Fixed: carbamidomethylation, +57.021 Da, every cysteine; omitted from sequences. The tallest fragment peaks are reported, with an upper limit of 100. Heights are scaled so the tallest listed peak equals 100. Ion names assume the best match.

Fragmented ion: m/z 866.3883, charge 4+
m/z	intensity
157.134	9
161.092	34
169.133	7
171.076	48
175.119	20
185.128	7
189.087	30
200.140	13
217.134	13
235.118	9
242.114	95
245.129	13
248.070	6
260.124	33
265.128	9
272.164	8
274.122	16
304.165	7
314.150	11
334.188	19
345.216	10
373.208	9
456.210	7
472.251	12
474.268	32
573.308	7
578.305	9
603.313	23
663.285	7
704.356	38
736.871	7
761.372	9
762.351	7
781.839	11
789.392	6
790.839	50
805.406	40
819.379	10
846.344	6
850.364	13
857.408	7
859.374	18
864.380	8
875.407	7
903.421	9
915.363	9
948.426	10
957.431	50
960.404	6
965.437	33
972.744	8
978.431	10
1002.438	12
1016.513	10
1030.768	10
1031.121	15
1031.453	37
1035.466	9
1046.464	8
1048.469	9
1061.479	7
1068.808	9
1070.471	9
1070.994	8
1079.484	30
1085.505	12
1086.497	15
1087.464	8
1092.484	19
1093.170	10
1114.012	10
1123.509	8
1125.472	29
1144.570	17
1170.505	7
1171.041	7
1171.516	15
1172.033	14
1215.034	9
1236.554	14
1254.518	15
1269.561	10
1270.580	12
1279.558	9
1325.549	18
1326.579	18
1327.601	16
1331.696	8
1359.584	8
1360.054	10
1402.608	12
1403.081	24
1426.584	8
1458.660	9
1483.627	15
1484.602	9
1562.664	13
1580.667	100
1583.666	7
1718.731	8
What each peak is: int. AL-CO 157.134, a2 161.092, b2-H2O 171.076, y1 175.119, int. AL 185.128, b2 189.087, int. AK 200.140, int. PF-CO 217.134, int. HP 235.118, b3-H2O 242.114, int. PF 245.129, int. SC 248.070, b3 260.124, y2 304.165, int. S(-18.01)PF 314.150, int. PVH 334.188, a4 345.216, b4 373.208, int. PGTAE 456.210, y4 474.268, y5 603.313, y11^2 663.285, y6 704.356, y14-H2O^2 781.839, y14^2 790.839, y7 805.406, y15-H2O^2 850.364, y15^2 859.374, y8-NH3 948.426, y17^2 957.431, y8 965.437, y28^3 1030.768, b10 1035.466, y19-H2O^2 1070.471, y19-NH3^2 1070.994, y19^2 1079.484, y20^2 1114.012, y9 1125.472, y21^2 1171.041, b12 1236.554, y10 1254.518, y11 1325.549, b14 1402.608, y12 1426.584, y13 1483.627, y14-H2O 1562.664, y14 1580.667
Shortlist: {"TSALSAKSCESNS(-18.01)PFPVHPGTAECCTTEGLER": "likely, 80%"}
Neutral mass: 3461.524 Da

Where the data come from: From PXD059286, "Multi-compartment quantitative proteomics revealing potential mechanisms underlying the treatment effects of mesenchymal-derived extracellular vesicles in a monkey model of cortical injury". The sample analysed here came from Macaca mulatta. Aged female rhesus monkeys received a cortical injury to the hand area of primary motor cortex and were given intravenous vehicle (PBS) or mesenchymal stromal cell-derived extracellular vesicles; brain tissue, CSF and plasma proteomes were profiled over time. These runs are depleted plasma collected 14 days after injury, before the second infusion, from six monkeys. Sample conditions: material: depleted plasma; health: cortical injury of primary motor cortex; time: 14 days after injury (before second infusion). Cleaved with trypsin. Spectra were recorded on Orbitrap Fusion Lumos using HCD fragmentation.